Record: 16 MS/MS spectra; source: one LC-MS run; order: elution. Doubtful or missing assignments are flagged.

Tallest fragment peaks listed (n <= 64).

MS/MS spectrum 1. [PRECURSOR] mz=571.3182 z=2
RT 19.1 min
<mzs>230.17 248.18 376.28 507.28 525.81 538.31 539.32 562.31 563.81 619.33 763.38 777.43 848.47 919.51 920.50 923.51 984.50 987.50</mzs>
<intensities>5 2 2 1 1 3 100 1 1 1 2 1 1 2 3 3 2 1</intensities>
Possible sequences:
1. [+229.1629]-AGSSSM[+15.9949]K[+229.1629]: 90%
Ions assigned: 539.32 [parent-CH4SO++]; 230.17 [cleaved tag]; 376.28 [y_1+]; 777.43 [y_6-CH4SO+]; 619.33 [b_5+]; 562.31 [parent-H2O++]

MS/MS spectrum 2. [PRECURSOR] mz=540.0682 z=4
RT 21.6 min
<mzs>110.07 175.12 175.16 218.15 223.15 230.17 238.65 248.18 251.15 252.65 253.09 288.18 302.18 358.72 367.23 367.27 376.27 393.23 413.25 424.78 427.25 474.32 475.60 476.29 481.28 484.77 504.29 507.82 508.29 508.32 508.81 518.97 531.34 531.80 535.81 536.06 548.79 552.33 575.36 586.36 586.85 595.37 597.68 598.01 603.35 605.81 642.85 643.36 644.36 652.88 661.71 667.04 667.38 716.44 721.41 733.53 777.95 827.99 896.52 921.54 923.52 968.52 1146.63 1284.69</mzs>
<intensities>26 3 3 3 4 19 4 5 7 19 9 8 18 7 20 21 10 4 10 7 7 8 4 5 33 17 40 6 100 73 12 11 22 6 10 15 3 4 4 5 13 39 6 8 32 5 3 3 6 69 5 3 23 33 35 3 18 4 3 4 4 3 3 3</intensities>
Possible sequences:
1. [+229.1629]-HHVLHDQNVDK[+229.1629]K[+229.1629]: 99%
Ions assigned: 652.88 [y_7++]; 504.29 [b_2+]; 595.37 [y_6++]; 721.41 [y_8++]; 481.28 [y_8+++]; 716.44 [b_4+]; 603.35 [b_3+]; 110.07 [imm. H]; 531.34 [y_5++]; 367.27 [y_2++]; 367.23 [b_1+]; 230.17 [cleaved tag]; 252.65 [b_2++]; 302.18 [b_3++]; 777.95 [y_9++]; 484.77 [b_6++]; 536.06 [parent-NH3++++ isotope]; 586.85 [y_6-NH3++]; 518.97 [y_9+++]; 376.27 [y_1+]; 535.81 [parent-NH3++++]; 253.09 [int. HD]; 598.01 [y_11+++ isotope]; 474.32 [y_4++]; 427.25 [b_5++]; 358.72 [b_4++]; 424.78 [y_3++]; 251.15 [int. LH]; 644.36 [y_7-NH3++]; 597.68 [y_11+++]; 605.81 [b_8++]; 476.29 [a_2+]; 586.36 [y_6-H2O++]; 575.36 [a_3+]; 223.15 [int. LH-CO]; 733.53 [y_2+]; 968.52 [b_6+]; 548.79 [b_7++]

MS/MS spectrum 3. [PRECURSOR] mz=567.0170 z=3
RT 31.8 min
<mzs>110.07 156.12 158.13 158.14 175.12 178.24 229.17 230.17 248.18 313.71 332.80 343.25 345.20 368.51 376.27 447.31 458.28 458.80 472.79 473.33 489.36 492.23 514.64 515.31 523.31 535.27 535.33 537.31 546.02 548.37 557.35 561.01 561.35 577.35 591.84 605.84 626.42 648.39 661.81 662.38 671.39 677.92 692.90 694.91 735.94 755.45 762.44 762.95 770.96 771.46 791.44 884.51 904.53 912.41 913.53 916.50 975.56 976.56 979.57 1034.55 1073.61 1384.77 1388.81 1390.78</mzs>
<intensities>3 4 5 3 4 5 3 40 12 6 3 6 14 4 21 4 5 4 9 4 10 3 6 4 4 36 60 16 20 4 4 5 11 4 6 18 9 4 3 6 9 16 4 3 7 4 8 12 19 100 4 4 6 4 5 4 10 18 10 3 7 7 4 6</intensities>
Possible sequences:
1. [+229.1629]-DLK[+229.1629]EEHLK[+229.1629]: 99%
Ions assigned: 230.17 [cleaved tag]; 376.27 [y_1+]; 605.84 [b_6++]; 537.31 [b_5++]; 677.92 [y_7++]; 345.20 [b_1+]; 561.35 [parent-NH3+++]; 489.36 [y_2+]; 472.79 [b_4++]; 626.42 [y_3+]; 1073.61 [b_5+]; 662.38 [b_7++]; 313.71 [y_3++]; 458.28 [b_2+]; 561.01 [parent-H2O+++]; 755.45 [y_4+]; 884.51 [y_5+]; 110.07 [imm. H]

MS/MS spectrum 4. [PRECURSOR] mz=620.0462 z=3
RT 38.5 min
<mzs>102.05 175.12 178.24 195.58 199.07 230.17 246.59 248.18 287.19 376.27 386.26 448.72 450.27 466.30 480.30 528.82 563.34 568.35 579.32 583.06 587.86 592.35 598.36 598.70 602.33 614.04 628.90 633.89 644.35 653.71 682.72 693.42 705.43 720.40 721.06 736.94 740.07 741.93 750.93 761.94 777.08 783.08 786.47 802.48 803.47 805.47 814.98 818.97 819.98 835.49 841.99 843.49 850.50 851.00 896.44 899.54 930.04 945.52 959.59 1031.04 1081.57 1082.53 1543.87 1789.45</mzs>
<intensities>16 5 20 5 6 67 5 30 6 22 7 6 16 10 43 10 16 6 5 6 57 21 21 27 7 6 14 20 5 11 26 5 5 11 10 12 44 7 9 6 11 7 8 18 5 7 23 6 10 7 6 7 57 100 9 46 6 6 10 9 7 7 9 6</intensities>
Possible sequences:
1. [+229.1629]-GVSEK[+229.1629]PPISEK[+229.1629]: 99%
Ions assigned: 230.17 [cleaved tag]; 899.54 [y_6+]; 480.30 [b_5++]; 376.27 [y_1+]; 592.35 [y_3+]; 633.89 [b_8++]; 802.48 [y_5+]; 450.27 [y_6++]; 102.05 [imm. E]; 628.90 [y_7++]; 736.94 [y_9++]; 528.82 [b_6++]; 959.59 [b_5+]; 786.47 [y_10++]; 741.93 [b_10++]; 602.33 [b_4+]; 386.26 [b_2+]; 568.35 [b_7-H2O++]; 614.04 [parent-H2O+++]; 287.19 [b_1+]; 693.42 [y_8++]; 705.43 [y_4+]

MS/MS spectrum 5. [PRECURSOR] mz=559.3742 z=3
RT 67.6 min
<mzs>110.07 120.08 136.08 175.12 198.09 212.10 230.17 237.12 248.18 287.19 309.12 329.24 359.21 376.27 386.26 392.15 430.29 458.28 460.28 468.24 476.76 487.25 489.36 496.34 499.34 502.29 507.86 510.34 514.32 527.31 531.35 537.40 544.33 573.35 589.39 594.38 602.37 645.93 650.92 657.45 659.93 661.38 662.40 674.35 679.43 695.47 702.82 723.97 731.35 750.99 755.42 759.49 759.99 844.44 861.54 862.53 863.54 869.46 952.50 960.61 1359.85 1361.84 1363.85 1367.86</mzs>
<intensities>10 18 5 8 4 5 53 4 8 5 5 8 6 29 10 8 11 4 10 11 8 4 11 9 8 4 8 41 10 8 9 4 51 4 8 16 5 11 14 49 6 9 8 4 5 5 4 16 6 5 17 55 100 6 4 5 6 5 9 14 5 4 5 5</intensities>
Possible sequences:
1. [+229.1629]-GVIYK[+229.1629]PAIK[+229.1629]: 99%
Ions assigned: 230.17 [cleaved tag]; 657.45 [y_4+]; 510.34 [b_5++]; 376.27 [y_1+]; 594.38 [b_7++]; 650.92 [b_8++]; 645.93 [y_7++]; 489.36 [y_2+]; 386.26 [b_2+]; 662.40 [b_4+]; 499.34 [b_3+]; 507.86 [y_5++]; 589.39 [y_6++]; 287.19 [b_1+]; 695.47 [y_8++]; 136.08 [imm. Y]

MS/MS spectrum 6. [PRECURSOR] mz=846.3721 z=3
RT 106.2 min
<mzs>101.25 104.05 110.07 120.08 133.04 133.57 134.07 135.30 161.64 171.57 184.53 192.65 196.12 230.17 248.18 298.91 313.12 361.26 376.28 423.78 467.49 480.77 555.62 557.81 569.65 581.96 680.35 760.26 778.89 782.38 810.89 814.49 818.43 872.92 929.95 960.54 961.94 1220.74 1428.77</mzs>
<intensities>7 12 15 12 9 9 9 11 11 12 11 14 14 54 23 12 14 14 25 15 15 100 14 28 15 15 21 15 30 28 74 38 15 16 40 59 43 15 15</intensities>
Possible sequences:
1. [+229.1629]-EEK[+229.1629]DPGMGGM[+15.9949]GGMGGGMGGGM[+15.9949]F: 70%
2. [+229.1629]-EEK[+229.1629]DPGMGGM[+15.9949]GGMGGGM[+15.9949]GGGMF: 10%
3. [+229.1629]-EEK[+229.1629]DPGM[+15.9949]GGMGGMGGGMGGGM[+15.9949]F: 5%
Positional isomers that this scan does not fully resolve.
Ions assigned, taking the likeliest candidate: 480.77 [b_4++]; 810.89 [b_12++]; 960.54 [b_4+]; 230.17 [cleaved tag]; 961.94 [b_16++]; 782.38 [b_11++]; 557.81 [b_6++]; 680.35 [b_9++]; 313.12 [y_2+]; 120.08 [imm. F]; 104.05 [imm. M]

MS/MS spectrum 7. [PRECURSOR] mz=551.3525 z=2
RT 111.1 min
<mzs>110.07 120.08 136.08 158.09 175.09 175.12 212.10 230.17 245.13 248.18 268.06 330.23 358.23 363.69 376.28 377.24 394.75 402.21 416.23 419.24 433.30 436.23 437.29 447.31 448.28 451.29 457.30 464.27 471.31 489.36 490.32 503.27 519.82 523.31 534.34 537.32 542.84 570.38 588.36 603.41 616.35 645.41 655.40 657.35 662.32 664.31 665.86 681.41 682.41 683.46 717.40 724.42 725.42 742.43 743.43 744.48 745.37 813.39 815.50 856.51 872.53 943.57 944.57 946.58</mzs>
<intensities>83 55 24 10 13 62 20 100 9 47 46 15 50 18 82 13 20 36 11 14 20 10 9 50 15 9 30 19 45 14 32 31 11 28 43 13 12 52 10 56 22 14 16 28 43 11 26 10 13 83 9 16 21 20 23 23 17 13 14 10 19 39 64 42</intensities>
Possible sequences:
1. [+229.1629]-QVLLPFR: 95%
Ions assigned: 230.17 [cleaved tag]; 683.46 [b_4+]; 175.12 [y_1+]; 120.08 [imm. F]; 570.38 [b_3+]; 358.23 [b_1+]; 402.21 [y_3-NH3+]; 457.30 [b_2+]; 744.48 [y_6+]; 330.23 [a_1+]; 645.41 [y_5+]; 419.24 [y_3+]; 542.84 [parent-NH3++]; 158.09 [y_1-NH3+]

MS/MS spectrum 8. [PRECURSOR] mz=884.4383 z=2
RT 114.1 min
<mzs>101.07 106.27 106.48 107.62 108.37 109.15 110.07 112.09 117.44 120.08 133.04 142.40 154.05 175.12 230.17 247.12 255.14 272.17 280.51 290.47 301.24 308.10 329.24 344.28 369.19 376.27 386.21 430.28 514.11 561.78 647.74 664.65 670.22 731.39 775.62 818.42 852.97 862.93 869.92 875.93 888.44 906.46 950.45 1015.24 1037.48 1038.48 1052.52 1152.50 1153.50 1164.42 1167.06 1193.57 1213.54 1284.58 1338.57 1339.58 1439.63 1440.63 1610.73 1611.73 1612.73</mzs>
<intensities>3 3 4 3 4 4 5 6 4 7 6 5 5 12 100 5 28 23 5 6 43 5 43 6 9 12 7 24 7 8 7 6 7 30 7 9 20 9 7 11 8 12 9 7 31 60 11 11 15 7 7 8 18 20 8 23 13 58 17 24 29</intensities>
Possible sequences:
1. [+229.1629]-VTWDSSFC[+57.0215]AVNPR: 99%
Ions assigned: 230.17 [cleaved tag]; 329.24 [b_1+]; 301.24 [a_1+]; 1037.48 [y_9+]; 731.39 [b_4+]; 255.14 [y_2-NH3+]; 430.28 [b_2+]; 272.17 [y_2+]; 1153.50 [y_10+ isotope]; 1439.63 [y_12+]; 175.12 [y_1+]; 1152.50 [y_10+]; 1052.52 [b_7+]; 369.19 [y_3-NH3+]; 818.42 [b_5+]; 950.45 [y_8+]; 1338.57 [y_11+]; 120.08 [imm. F]; 386.21 [y_3+]; 133.04 [imm. C(cam)]; 112.09 [imm. R-NH3]

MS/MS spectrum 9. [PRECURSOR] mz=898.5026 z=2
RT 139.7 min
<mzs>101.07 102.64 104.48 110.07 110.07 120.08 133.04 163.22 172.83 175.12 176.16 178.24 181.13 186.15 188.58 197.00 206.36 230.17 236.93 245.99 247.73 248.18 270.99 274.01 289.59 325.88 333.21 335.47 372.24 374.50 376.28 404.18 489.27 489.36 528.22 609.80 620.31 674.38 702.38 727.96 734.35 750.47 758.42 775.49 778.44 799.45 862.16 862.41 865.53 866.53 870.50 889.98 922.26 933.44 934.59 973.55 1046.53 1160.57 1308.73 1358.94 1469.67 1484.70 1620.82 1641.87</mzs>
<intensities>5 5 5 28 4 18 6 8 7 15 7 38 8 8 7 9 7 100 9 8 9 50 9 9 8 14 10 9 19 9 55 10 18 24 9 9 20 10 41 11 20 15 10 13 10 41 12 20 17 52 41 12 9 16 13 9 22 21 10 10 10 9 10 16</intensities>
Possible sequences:
1. [+229.1629]-MGAMNQALNFIK[+229.1629]: 99%
Ions assigned: 230.17 [cleaved tag]; 376.28 [y_1+]; 489.36 [y_2+]; 1046.53 [b_8+]; 1160.57 [b_9+]; 862.41 [b_6+]; 620.31 [b_4+]; 734.35 [b_5+]; 489.27 [b_3+]; 120.08 [imm. F]; 933.44 [b_7+]; 750.47 [y_4+]; 934.59 [y_6+]; 889.98 [parent-NH3++]; 333.21 [a_1+]; 101.07 [imm. Q]

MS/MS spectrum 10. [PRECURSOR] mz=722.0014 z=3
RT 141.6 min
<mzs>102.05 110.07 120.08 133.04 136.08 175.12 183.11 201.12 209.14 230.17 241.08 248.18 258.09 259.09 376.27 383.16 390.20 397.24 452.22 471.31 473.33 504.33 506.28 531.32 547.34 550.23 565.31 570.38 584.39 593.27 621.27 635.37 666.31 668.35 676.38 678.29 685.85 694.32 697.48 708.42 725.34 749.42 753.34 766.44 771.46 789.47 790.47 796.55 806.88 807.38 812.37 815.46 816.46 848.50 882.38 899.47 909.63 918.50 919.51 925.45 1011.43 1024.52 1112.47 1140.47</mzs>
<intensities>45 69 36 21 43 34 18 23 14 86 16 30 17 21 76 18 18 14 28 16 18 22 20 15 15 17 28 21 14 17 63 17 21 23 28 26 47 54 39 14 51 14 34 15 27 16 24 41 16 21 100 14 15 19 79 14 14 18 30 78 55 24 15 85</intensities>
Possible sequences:
1. [+229.1629]-FEC[+57.0215]SEEEVLSC[+57.0215]LYNR: 99%
Ions assigned: 812.37 [y_6+]; 230.17 [cleaved tag]; 1140.47 [b_7+]; 882.38 [b_5+]; 925.45 [y_7+]; 1011.43 [b_6+]; 725.34 [y_5+]; 102.05 [imm. E]; 136.08 [imm. Y]; 120.08 [imm. F]; 175.12 [y_1+]; 753.34 [b_4+]; 452.22 [y_3+]; 565.31 [y_4+]; 1024.52 [y_8+]; 666.31 [b_3+]; 133.04 [imm. C(cam)]; 506.28 [b_2+]

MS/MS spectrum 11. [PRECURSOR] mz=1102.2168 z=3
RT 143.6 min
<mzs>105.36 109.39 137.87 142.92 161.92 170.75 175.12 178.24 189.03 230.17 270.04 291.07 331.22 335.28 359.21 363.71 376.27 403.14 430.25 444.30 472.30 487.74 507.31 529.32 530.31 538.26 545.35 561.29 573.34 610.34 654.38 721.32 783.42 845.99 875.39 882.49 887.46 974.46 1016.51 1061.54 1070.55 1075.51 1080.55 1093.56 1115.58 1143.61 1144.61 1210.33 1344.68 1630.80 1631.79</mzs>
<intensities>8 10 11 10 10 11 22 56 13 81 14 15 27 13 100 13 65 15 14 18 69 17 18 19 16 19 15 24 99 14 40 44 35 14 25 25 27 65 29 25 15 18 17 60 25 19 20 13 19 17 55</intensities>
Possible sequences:
1. [+229.1629]-EAMC[+57.0215]PGVTGEDSSLLLATQVEGQATNLQR: 90%
Ions assigned: 359.21 [b_1+]; 230.17 [cleaved tag]; 974.46 [b_7+]; 721.32 [b_4+]; 1016.51 [y_9+]; 331.22 [a_1+]; 887.46 [y_8+]; 875.39 [b_6+]; 1115.58 [y_10+]; 561.29 [b_3+]; 175.12 [y_1+]; 1344.68 [y_12+]; 1075.51 [b_8+]; 530.31 [y_4+]; 403.14 [int. TGED]; 430.25 [b_2+]

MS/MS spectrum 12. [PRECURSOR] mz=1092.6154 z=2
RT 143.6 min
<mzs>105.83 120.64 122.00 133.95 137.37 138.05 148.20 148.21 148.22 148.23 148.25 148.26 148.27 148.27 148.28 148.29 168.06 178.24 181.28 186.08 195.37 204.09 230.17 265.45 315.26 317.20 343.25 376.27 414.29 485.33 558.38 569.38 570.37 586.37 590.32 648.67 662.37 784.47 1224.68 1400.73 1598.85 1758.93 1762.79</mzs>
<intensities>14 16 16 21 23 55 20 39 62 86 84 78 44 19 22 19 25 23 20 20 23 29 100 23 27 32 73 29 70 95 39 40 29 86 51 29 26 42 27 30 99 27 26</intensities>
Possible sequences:
1. [+229.1629]-LAATPTPGASQVYEALLPR: 90%
Ions assigned: 230.17 [cleaved tag]; 1598.85 [y_15+]; 485.33 [b_3+]; 586.37 [b_4+]; 343.25 [b_1+]; 414.29 [b_2+]; 784.47 [b_6+]; 569.38 [y_5+]; 558.38 [a_4+]; 1224.68 [b_11+]; 315.26 [a_1+]

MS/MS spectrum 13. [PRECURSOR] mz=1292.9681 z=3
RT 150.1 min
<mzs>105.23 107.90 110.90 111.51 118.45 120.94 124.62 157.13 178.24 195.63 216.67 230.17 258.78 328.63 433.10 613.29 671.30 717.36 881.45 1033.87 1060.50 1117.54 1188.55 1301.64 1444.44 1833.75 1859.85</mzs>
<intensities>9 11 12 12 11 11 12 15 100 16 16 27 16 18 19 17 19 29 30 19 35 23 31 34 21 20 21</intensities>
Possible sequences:
1. [+229.1629]-AGTEELDDQIQANLPDEQVLSEEEIDENFK[+229.1629]: 60%
Ions assigned: 1060.50 [b_8+]; 1301.64 [b_10+]; 1188.55 [b_9+]; 881.45 [y_5+]; 717.36 [b_5+]; 230.17 [cleaved tag]

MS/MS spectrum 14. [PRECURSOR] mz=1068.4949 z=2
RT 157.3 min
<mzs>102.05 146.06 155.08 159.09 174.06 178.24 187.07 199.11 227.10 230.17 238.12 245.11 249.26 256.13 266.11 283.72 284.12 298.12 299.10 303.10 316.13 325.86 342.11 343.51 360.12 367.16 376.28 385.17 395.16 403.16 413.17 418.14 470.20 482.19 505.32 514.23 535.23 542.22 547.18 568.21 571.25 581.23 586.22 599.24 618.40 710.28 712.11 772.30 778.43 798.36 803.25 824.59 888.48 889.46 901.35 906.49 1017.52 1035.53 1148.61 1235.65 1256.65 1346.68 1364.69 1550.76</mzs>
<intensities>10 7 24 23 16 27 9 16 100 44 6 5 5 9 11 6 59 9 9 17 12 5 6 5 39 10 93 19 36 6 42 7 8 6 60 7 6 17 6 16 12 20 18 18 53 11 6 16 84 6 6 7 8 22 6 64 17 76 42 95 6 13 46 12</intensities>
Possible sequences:
1. [+42.0106]-MEGPEWESLEQC[+57.0215]LEK[+229.1629]: 99%
Ions assigned: 227.10 [int. PE]; 1235.65 [y_8+]; 376.28 [y_1+]; 778.43 [y_4+]; 1035.53 [y_6+]; 906.49 [y_5+]; 505.32 [y_2+]; 284.12 [int. EGP]; 618.40 [y_3+]; 1364.69 [y_9+]; 230.17 [cleaved tag]; 1148.61 [y_7+]; 413.17 [int. EGPE]; 360.12 [b_3+]; 155.08 [int. GP]; 159.09 [imm. W]; 889.46 [y_5-NH3+]; 586.22 [b_5+]; 1017.52 [y_6-H2O+]; 542.22 [int. PEWE]; 303.10 [b_2+]; 174.06 [b_1+]; 772.30 [b_6+]; 568.21 [b_5-H2O+]; 199.11 [int. PE-CO]; 1346.68 [y_9-H2O+]; 1550.76 [y_10+]; 316.13 [int. EW]; 266.11 [int. EGP-H2O]; 102.05 [imm. E]; 298.12 [int. EW-H2O]; 187.07 [int. EG]; 888.48 [y_5-H2O+]; 470.20 [int. GPEW]; 146.06 [a_1+]; 418.14 [int. EQC[+57.0215]]; 901.35 [b_7+]; 403.16 [int. WES]; 342.11 [b_3-H2O+]

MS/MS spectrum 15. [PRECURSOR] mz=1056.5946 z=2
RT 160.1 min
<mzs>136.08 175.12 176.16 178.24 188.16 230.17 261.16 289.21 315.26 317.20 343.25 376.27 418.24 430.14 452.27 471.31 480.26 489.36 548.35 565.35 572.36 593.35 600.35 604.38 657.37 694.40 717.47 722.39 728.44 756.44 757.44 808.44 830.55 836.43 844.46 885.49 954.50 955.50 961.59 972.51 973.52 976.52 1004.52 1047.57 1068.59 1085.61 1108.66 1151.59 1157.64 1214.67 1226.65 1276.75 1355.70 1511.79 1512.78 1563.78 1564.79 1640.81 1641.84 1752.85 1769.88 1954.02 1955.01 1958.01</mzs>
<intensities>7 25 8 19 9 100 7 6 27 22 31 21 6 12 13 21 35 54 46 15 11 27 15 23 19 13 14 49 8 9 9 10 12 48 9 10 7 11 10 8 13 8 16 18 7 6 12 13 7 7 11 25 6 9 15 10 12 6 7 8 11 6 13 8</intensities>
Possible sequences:
1. [+229.1629]-SYLENPAFMLLDLK[+229.1629]: 99%
Ions assigned: 230.17 [cleaved tag]; 489.36 [y_2+]; 722.39 [b_4+]; 836.43 [b_5+]; 480.26 [b_2+]; 593.35 [b_3+]; 1276.75 [y_9+]; 604.38 [y_3+]; 317.20 [b_1+]; 376.27 [y_1+]; 1004.52 [b_7+]; 565.35 [a_3+]; 717.47 [y_4+]; 452.27 [a_2+]; 1151.59 [b_8+]; 694.40 [a_4+]; 830.55 [y_5+]; 1108.66 [y_7+]; 808.44 [a_5+]; 961.59 [y_6+]; 976.52 [a_7+]; 136.08 [imm. Y]; 289.21 [a_1+]

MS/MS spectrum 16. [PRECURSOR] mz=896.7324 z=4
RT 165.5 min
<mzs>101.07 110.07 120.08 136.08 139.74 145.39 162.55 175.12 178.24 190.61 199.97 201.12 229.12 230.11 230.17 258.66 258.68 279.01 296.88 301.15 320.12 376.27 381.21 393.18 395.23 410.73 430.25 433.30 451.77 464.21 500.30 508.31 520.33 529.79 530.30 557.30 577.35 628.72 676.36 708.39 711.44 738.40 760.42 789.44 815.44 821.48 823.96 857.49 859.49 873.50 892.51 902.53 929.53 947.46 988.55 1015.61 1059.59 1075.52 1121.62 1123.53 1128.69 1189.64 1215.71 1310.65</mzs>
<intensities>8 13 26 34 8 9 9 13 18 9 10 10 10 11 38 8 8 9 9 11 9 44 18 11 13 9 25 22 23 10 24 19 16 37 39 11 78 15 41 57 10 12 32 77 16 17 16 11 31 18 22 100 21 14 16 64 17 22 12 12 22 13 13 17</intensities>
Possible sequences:
1. [+229.1629]-QFGNILILSGDVNLAESDLAYTQAIMGSGK[+229.1629]: 90%
Ions assigned: 902.53 [b_6+]; 577.35 [y_4+]; 789.44 [b_5+]; 1015.61 [b_7+]; 708.39 [y_5+]; 376.27 [y_1+]; 676.36 [b_4+]; 230.17 [cleaved tag]; 136.08 [imm. Y]; 120.08 [imm. F]; 1128.69 [b_8+]; 433.30 [y_2+]; 892.51 [y_7+]; 821.48 [y_6+]; 520.33 [y_3+]; 1121.62 [y_9+]; 230.11 [int. TQ]; 301.15 [int. TQA]; 393.18 [int. YTQ]; 229.12 [int. DL]; 201.12 [int. LS]; 101.07 [imm. Q]

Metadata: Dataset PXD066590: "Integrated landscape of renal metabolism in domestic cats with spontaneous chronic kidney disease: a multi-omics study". The sample was obtained from Felis catus. Experimental condition: material: kidney cortex. Proteins were proteolysed with trypsin. Instrument of acquisition: Orbitrap Fusion Lumos.